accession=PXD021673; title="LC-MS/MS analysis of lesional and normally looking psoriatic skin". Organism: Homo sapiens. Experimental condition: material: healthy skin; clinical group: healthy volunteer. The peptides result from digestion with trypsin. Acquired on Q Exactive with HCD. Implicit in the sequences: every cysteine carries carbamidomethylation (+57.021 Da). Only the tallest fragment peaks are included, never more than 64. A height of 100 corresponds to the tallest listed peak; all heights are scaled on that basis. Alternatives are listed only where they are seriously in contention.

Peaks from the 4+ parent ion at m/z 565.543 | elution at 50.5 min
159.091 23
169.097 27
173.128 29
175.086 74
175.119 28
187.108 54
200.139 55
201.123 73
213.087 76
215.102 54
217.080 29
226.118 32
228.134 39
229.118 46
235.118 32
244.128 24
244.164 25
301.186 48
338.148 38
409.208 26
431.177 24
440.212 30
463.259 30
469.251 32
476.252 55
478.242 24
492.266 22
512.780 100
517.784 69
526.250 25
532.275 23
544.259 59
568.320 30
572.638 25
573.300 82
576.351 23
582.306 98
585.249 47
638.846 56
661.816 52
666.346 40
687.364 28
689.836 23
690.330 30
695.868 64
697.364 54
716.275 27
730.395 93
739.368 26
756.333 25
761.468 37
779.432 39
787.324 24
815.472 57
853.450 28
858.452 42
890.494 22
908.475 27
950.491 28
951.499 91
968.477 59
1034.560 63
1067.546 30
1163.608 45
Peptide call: VDIDTPDINIEGSEGKFKGPK
Reliability: 0.99
Elemental formula: C99H159N25O35 | Explained intensity: 34% | Bond coverage: 11 of 20 | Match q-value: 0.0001 | Source protein: Neuroblast differentiation-associated protein AHNAK (AHNAK, Q09666) | Order not fixed by the main ion series: V1-D2, I3-T5, P6-D7, G12-E14, G15-K16, F17-K18, P20-K21
Matched peaks:
mz,ion
582.306,y11^2
573.300,y11-H2O^2
517.784,y10^2
695.868,y13^2
1034.560,y10
544.259,b5
638.846,y12^2
187.108,a2
215.102,b2
301.186,y3
1163.608,y11
858.452,y16^2
761.468,y7
440.212,internal PDIN
244.164,y2
756.333,b7
572.638,y16^3
526.250,b5-H2O
576.351,y5